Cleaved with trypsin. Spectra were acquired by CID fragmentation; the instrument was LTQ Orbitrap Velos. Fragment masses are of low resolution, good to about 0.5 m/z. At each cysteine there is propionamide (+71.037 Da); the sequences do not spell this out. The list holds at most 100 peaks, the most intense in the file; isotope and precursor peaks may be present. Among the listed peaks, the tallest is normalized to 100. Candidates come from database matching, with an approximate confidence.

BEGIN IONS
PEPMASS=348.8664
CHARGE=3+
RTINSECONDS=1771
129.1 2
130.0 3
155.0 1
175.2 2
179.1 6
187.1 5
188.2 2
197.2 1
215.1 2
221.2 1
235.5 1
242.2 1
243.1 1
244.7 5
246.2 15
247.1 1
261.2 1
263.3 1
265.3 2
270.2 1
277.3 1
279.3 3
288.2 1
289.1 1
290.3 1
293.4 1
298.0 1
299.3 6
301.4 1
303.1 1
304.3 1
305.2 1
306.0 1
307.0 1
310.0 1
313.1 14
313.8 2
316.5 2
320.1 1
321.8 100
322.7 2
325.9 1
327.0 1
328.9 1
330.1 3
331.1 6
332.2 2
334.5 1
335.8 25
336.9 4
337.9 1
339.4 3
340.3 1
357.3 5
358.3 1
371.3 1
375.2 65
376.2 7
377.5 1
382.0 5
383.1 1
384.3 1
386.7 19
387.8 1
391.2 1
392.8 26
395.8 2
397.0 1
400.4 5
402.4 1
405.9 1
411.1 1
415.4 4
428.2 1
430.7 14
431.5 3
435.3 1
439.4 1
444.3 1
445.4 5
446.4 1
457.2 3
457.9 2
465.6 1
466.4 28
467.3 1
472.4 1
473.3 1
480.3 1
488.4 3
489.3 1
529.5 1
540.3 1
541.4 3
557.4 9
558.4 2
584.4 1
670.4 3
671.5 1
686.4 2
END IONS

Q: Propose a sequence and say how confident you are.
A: LKEWIEAR (prob. 99%)

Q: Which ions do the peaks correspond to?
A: 244.7 [y4++], 246.2 [y2], 279.3 [b4++], 335.8 [b5++], 357.3 [y3-H2O], 358.3 [y3-H2O 13C], 375.2 [y3], 376.2 [y3 13C], 400.4 [b6++], 466.4 [y7++], 488.4 [y4], 489.3 [y4 13C], 557.4 [b4], 558.4 [b4 13C], 670.4 [b5], 671.5 [b5 13C]

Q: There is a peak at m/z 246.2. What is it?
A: m/z 246.2 represents y2, namely the last 2 residues (AR), charge 1+.

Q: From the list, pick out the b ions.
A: b4, b5 and b6.